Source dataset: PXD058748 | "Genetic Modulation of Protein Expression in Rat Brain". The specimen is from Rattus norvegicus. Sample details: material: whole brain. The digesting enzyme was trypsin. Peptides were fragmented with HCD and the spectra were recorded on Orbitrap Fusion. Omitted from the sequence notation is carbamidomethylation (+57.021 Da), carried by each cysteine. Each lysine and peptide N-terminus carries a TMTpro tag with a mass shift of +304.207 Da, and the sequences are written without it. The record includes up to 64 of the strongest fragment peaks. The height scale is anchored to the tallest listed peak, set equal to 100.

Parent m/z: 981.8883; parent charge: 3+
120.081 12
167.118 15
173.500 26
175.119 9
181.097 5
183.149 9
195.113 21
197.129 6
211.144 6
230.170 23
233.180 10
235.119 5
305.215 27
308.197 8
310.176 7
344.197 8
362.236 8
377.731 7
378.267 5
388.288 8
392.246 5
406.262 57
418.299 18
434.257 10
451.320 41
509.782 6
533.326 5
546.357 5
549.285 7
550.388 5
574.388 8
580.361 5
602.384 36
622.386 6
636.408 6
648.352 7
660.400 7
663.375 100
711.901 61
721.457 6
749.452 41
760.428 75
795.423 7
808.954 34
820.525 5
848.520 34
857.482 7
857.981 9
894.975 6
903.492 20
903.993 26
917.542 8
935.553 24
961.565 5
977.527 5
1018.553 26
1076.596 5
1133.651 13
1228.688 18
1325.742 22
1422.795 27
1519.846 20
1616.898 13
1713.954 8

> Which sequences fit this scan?
#1 TPVFVSPTPPPPPPPLPSALSTSSLR (confidence 99%)

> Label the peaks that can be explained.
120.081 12 F immonium
167.118 15 PP-CO internal
173.500 26 none
175.119 9 y1
181.097 5 none
183.149 9 PL-CO internal
195.113 21 PP internal
197.129 6 PV internal
211.144 6 PL internal
230.170 23 none
233.180 10 none
235.119 5 none
305.215 27 whole tag
308.197 8 PPL internal
310.176 7 none
344.197 8 PVF internal
362.236 8 none
377.731 7 none
378.267 5 a1
388.288 8 none
392.246 5 none
406.262 57 b1
418.299 18 none
434.257 10 none
451.320 41 none
509.782 6 y10++
533.326 5 none
546.357 5 none
549.285 7 none
550.388 5 none
574.388 8 a3
580.361 5 none
602.384 36 b3
622.386 6 none
636.408 6 none
648.352 7 none
660.400 7 none
663.375 100 y13++
711.901 61 y14++
721.457 6 a4
749.452 41 b4
760.428 75 y15++
795.423 7 none
808.954 34 y16++
820.525 5 a5
848.520 34 b5
857.482 7 y17++
857.981 9 y17++ isotope
894.975 6 none
903.492 20 y9-H2O
903.993 26 none
917.542 8 b6-H2O
935.553 24 b6
961.565 5 none
977.527 5 none
1018.553 26 y10
1076.596 5 none
1133.651 13 b8
1228.688 18 y12
1325.742 22 y13
1422.795 27 y14
1519.846 20 y15
1616.898 13 y16
1713.954 8 y17

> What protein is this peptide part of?
Actin-binding protein WASF1 (Wasf1, Q5BJU7), residues 316 to 341.